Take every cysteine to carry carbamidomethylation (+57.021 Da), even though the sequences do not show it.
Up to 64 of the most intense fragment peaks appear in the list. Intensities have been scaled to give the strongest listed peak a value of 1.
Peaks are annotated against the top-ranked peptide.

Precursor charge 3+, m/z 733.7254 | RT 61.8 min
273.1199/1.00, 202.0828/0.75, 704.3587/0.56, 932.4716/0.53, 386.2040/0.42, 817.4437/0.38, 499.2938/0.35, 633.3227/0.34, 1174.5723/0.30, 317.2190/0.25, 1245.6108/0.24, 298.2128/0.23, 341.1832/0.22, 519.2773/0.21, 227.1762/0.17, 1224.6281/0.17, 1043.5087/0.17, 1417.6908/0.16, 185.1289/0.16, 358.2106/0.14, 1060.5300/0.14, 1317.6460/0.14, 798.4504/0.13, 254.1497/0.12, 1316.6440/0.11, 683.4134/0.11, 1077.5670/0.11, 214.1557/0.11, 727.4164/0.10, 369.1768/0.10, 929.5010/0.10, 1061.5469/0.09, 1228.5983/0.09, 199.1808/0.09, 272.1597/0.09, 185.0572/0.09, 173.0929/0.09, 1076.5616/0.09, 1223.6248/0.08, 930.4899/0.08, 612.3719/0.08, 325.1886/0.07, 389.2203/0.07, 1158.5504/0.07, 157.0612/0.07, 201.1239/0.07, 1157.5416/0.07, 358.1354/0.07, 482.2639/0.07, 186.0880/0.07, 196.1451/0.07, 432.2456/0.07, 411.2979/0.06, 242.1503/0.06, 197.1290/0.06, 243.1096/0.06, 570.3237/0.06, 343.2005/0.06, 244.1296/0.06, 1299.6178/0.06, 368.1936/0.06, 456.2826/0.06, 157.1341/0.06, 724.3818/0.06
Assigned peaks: y3 +GLK at 317.2190, y4 +D at 432.2456, y5 +S at 519.2773, y6 +N at 633.3227, y7 +A at 704.3587, y8 +L at 817.4437, y9 +D at 932.4716, y10 +Q at 1060.5300, y11 +N at 1174.5723, y12 +A at 1245.6108, y13 +A at 1316.6440, y14 +T at 1417.6908, b2 +SN at 202.0828, b3 +A at 273.1199, b4 +I at 386.2040, b5 +I at 499.2938, b6 +L at 612.3719, b7 +A at 683.4134, y10-17 at 1043.5087, y11-17 at 1157.5416, y13-17 at 1299.6178, b2-17 at 185.0572, b4-18 at 368.1936, b4-17 at 369.1768, b5-17 at 482.2639, a4 at 358.2106, internal-AI-28 at 157.1341, internal-TA at 173.0929, internal-AI at 185.1289, internal-NA at 186.0880, internal-II-28 at 199.1808, internal-VT at 201.1239, internal-II at 227.1762, internal-NQ at 243.1096, internal-TAA at 244.1296, internal-AVT-18 at 254.1497, internal-AVT at 272.1597, internal-AII at 298.2128, internal-AVTA at 343.2005, internal-NQD at 358.1354, internal-AIIL at 411.2979, y11-17 13C at 1158.5504, y13 13C at 1317.6460
Call: SNAIILAVTAANQDLANSDGLK, near certain
PTMs: none
Chemical formula: C93H159N27O34
Matched intensity: 81%
Backbone bonds with an ion: 18 of 21
From protein: Vacuolar protein sorting-associated protein 1 (FUG_LOCUS122203, A0A2H3HPU0)
Location: 195-216

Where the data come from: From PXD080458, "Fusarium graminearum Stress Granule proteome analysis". Sample source (organism): Fusarium graminearum. Conditions of this sample: extract: stress granule-enriched fraction. Digestion protease: trypsin. MS used: Q Exactive.